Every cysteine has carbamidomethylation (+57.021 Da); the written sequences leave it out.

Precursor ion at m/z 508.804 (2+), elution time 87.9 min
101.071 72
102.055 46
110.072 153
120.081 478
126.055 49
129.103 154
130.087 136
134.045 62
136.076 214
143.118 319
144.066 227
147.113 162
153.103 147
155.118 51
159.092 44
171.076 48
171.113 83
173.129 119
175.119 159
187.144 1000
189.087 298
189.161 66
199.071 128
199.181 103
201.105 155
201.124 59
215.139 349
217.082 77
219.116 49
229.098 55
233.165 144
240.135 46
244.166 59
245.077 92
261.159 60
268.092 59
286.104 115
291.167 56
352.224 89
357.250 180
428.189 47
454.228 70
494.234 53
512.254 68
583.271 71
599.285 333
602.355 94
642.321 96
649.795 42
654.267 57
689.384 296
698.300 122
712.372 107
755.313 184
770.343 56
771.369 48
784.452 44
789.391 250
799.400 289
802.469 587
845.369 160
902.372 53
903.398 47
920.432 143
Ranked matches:
1. TILSTGSPLK	75%
2. TLLSTGSPLK	25%
Leucine and isoleucine cannot be told apart here.
Observed mass: 1015.593 Da
Peak identities for the first candidate: {"147.113": "y1+", "357.250": "y3+", "602.355": "y6+", "689.384": "y7+", "802.469": "y8+", "215.139": "b2+", "129.103": "y1-H2O+", "130.087": "y1-NH3+", "784.452": "y8-H2O+", "187.144": "a2+"}

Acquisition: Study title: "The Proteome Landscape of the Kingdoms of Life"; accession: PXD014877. The sample: organism: Gallus gallus; fraction: high-pH fraction 7. Proteins were digested with trypsin. Setup: Q Exactive, HCD.